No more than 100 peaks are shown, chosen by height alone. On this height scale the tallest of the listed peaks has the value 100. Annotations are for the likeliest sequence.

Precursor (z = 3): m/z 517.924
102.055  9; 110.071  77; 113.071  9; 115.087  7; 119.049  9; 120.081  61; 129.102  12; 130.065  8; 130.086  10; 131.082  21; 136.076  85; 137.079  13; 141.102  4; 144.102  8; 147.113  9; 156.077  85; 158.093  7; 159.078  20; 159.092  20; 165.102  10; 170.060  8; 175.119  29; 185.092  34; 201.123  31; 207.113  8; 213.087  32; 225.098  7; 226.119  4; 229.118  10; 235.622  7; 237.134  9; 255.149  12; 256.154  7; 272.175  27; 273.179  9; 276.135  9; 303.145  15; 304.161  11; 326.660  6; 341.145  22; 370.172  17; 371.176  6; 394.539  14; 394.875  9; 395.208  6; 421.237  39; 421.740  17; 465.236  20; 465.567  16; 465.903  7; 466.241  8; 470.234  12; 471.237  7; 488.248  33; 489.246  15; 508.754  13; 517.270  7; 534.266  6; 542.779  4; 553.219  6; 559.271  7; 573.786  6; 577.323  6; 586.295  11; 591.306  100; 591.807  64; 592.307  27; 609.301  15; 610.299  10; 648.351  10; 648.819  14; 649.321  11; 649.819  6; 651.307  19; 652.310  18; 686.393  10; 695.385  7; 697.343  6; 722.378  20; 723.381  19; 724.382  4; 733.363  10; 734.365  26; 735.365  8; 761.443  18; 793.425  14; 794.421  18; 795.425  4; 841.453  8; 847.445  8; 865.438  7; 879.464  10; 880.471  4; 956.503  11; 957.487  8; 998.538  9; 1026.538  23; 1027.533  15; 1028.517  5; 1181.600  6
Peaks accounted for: immonium H 110.071; immonium F 120.081; a(2)+ 131.082; y(1)+ 156.077; b(2)+ 159.078; y(2)+ 303.145; int(DPQ) 341.145; y(7)++ 421.237; y(7)++ iso1 421.740; y(12)+++ 465.236; y(12)+++ iso1 465.567; y(12)+++ iso2 465.903; y(12)+++ iso3 466.241; y(8)-NH3++ 470.234; y(4)-H2O+ 471.237; y(9)-NH3++ 534.266; y(9)++ 542.779; y(5)+ 586.295; y(10)++ 591.306; y(10)++ iso1 591.807; y(10)++ iso2 592.307; y(11)++ 648.819; y(11)++ iso1 649.321; y(11)++ iso2 649.819; y(12)++ 697.343; y(7)+ 841.453; y(8)+ 956.503; y(10)+ 1181.600
Putative peptide: ASPDPQDVRPSVFH, 99%
PTMs: none; Molecular formula: C68H102N20O22; Monoisotopic mass: 1550.7478 Da; Taxon: Homo sapiens

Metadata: The biological source of the sample is Homo sapiens. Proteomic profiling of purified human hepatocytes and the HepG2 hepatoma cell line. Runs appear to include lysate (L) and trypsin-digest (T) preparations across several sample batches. Conditions of this sample: method: Q Exactive, LC-MS/MS. The technique used to fragment the peptides was HCD.